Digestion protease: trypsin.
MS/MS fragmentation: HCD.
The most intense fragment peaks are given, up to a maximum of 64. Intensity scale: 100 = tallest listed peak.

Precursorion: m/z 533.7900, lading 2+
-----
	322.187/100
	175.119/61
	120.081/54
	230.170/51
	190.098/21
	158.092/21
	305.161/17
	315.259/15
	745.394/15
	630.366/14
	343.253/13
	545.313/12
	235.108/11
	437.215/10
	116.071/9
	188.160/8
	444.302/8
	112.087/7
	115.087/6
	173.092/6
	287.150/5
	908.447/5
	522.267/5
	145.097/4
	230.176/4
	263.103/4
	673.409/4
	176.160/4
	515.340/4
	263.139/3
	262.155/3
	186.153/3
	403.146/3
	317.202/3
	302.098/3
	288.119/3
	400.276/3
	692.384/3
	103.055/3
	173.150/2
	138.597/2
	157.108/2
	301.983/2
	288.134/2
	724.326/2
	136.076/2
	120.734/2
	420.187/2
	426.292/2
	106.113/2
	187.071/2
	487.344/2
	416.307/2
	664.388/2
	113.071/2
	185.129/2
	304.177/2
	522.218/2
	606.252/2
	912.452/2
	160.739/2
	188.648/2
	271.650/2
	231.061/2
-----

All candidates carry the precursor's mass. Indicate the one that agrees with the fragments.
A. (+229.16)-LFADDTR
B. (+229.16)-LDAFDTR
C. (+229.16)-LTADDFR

C, (+229.16)-LTADDFR.

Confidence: 0.99
Annotated peaks: 175.119 y1; 322.187 y2; 437.215 y3; 724.326 y6; 343.253 b1; 444.302 b2; 515.340 b3; 630.366 b4; 745.394 b5; 157.108 y1-H2O; 158.092 y1-NH3; 304.177 y2-H2O; 305.161 y2-NH3; 420.187 y3-NH3; 606.252 y5-NH3; 426.292 b2-H2O; 315.259 a1; 416.307 a2; 487.344 a3; 145.097 internal-TA-CO; 173.092 internal-TA; 187.071 internal-AD; 231.061 internal-DD; 235.108 internal-DF-CO; 263.103 internal-DF; 288.119 internal-TAD; 302.098 internal-ADD; 403.146 internal-TADD; 112.087 Imm-R-NH3; 120.081 Imm-F; 230.170 cleaved tag